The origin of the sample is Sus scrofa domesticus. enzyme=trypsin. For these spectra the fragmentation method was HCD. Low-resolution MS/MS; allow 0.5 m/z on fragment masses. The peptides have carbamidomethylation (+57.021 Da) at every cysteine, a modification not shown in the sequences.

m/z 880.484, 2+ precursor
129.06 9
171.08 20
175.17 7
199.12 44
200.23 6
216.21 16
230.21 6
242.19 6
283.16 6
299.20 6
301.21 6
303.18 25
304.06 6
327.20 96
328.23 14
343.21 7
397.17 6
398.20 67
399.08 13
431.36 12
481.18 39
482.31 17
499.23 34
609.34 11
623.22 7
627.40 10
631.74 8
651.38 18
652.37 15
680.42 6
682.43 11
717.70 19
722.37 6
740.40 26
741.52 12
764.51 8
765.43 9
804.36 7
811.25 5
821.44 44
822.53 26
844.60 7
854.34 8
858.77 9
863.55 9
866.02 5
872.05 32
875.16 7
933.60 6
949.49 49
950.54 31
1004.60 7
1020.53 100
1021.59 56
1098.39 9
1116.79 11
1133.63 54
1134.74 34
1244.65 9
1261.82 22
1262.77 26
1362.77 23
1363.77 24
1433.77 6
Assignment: (+27.99)-GLQATQLAQGLGYKGAR, probability 90%
Modifications: formylation on the N-terminus
Chemical formula: C76H126N24O24
Share of listed intensity explained: 76%
Backbone bonds with an ion: 13 of 16
Neutral mass: 1758.953 Da
Order not shown by the fragments: G1-L2, G12-Y13, G15-A16
Annotation: a(2) at 171.08, y(1) at 175.17, b(2) at 199.12, a(3) at 299.20, y(3) at 303.18, b(3) at 327.20, b(4) at 398.20, b(4) M+1 at 399.08, y(4) at 431.36, b(5)-H2O at 481.18, b(5) at 499.23, b(6)-H2O at 609.34, b(6) at 627.40, y(6) at 651.38, y(14) 2+ at 717.70, b(7)-H2O at 722.37, b(7) at 740.40, b(7) M+1 at 741.52, y(7) at 764.51, y(8)-NH3 at 804.36, y(8) at 821.44, y(8) M+1 at 822.53, y(9) at 949.49, y(9) M+1 at 950.54, y(10) at 1020.53, y(10) M+1 at 1021.59, y(11) at 1133.63, y(11) M+1 at 1134.74, y(12)-NH3 at 1244.65, y(12) at 1261.82, y(13) at 1362.77, y(13) M+1 at 1363.77, y(14) at 1433.77